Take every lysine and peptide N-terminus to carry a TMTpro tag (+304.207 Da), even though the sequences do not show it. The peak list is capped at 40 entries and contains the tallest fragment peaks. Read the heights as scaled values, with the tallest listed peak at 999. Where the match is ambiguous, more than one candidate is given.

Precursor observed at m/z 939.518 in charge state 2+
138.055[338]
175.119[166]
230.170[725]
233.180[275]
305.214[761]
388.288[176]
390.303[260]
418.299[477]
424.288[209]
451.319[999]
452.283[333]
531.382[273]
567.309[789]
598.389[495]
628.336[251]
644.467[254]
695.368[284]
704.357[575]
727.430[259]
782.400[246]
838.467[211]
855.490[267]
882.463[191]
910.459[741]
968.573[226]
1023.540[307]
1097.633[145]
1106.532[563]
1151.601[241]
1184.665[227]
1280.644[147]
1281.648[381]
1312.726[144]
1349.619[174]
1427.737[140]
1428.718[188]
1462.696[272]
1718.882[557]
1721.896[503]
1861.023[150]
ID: FDQSQIQEFK
Conf.: 0.99
Chemical formula: C73[13C]14H134N16[15N]4O25 | Share of listed intensity explained: 48% | Cleavages seen: 9 of 9 | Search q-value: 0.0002 | Neutral mass: 1877.021 Da
Identified fragments:
138.055[338] ?
175.119[166] ?
230.170[725] ?
233.180[275] ?
305.214[761] whole tag
388.288[176] ?
390.303[260] ?
418.299[477] ?
424.288[209] a1
451.319[999] y1
452.283[333] b1
531.382[273] ?
567.309[789] b2
598.389[495] y2
628.336[251] ?
644.467[254] ?
695.368[284] b3
704.357[575] ?
727.430[259] y3
782.400[246] b4
838.467[211] y4-17
855.490[267] y4
882.463[191] a5
910.459[741] b5
968.573[226] y5
1023.540[307] b6
1097.633[145] ?
1106.532[563] ?
1151.601[241] b7
1184.665[227] ?
1280.644[147] b8
1281.648[381] ?
1312.726[144] ?
1349.619[174] ?
1427.737[140] ?
1428.718[188] ?
1462.696[272] ?
1718.882[557] ?
1721.896[503] ?
1861.023[150] ?

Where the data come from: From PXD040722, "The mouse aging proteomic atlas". Sample species: Mus musculus. Conditions of this sample: strain: C57BL/6J; genotype: wild type; mixed in run: ages 6, 15, 24 and 30 months. Digestion protease: trypsin. Tandem mass spectra were obtained on Orbitrap Fusion Lumos.